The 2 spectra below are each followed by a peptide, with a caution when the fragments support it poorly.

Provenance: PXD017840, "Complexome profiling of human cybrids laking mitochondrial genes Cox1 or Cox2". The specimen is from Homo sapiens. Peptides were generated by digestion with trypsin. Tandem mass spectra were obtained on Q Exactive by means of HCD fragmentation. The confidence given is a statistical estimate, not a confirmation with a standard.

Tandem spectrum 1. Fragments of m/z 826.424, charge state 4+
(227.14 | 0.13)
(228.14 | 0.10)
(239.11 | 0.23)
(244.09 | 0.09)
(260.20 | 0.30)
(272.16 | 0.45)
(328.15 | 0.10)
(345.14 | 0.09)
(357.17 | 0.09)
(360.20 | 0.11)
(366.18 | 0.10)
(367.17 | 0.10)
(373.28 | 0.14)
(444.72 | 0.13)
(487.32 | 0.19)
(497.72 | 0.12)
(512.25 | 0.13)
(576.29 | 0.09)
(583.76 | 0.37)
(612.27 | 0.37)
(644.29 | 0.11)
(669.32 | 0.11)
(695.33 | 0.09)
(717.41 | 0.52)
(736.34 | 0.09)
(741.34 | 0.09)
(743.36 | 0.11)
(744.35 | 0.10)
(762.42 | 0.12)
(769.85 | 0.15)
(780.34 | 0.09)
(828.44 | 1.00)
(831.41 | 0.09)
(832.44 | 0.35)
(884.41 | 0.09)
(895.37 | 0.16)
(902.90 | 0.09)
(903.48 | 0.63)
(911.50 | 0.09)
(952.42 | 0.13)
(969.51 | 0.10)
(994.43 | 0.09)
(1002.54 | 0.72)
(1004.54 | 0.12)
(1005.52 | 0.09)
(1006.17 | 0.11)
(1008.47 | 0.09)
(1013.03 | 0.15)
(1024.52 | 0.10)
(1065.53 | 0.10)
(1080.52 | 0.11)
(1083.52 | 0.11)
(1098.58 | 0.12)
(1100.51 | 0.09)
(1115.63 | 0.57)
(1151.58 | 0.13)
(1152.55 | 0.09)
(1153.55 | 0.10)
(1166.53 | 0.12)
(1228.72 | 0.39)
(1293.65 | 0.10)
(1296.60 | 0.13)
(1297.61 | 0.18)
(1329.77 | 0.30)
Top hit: TAVIDHHNYDISDLGQH(+57.02)TLIVADTENLLK, low; or TAVIDHHNYDISD(+57.02)LGQHTLIVADTENLLK, very low
Marked peaks (first sequence): 1002.54 -> y9, 903.48 -> y8, 1115.63 -> y10, 717.41 -> y6, 272.16 -> b3, 1228.72 -> y11, 583.76 -> b10++, 832.44 -> y7, 260.20 -> y2, 1329.77 -> y12, 487.32 -> y4, 373.28 -> y3, 444.72 -> b8++, 762.42 -> y13++, 1166.53 -> b10, 228.14 -> internal NL, 366.18 -> internal IDH, 1293.65 -> b23++, 244.09 -> internal EN, 741.34 -> b13++, 345.14 -> internal TEN, 357.17 -> internal ENL, 911.50 -> y16++

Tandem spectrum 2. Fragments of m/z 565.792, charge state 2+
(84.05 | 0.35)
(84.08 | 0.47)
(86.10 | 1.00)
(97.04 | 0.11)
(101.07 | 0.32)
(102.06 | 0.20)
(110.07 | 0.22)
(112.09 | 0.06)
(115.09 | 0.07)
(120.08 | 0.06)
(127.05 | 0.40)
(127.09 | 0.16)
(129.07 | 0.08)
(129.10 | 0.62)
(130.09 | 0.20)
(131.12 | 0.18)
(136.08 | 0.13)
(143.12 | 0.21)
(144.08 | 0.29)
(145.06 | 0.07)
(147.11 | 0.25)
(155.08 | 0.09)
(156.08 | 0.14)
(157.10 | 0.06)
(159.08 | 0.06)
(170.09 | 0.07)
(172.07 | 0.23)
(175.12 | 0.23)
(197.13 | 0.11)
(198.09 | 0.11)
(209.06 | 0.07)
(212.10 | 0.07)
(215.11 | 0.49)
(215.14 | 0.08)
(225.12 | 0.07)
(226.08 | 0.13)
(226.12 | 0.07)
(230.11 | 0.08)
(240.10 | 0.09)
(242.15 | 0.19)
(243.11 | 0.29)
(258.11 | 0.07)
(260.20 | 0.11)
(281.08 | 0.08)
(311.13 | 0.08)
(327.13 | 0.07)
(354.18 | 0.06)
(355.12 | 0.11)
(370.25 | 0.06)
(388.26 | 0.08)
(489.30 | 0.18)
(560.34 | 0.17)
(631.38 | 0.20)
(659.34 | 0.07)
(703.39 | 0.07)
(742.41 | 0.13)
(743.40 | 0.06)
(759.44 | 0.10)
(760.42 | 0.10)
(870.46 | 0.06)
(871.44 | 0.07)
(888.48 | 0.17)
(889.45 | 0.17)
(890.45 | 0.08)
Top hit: (+57.02)-NAEQAATQLK, moderate
Marked peaks: 86.10 -> imm(L/I), 129.10 -> y1-H2O, 215.11 -> a2, 84.08 -> imm(K-NH3), 84.05 -> imm(E-H2O), 101.07 -> imm(Q), 243.11 -> b2, 144.08 -> a1, 147.11 -> y1, 172.07 -> b1, 130.09 -> y1-NH3, 102.06 -> imm(E), 631.38 -> y6, 242.15 -> internal QL, 489.30 -> y4, 888.48 -> y8, 560.34 -> y5, 742.41 -> y7-NH3, 226.08 -> b2-NH3, 355.12 -> b3-NH3, 260.20 -> y2, 759.44 -> y7, 240.10 -> internal EQ-H2O, 230.11 -> internal TQ, 388.26 -> y3, 258.11 -> internal EQ, 212.10 -> internal TQ-H2O, 370.25 -> y3-H2O, 870.46 -> y8-H2O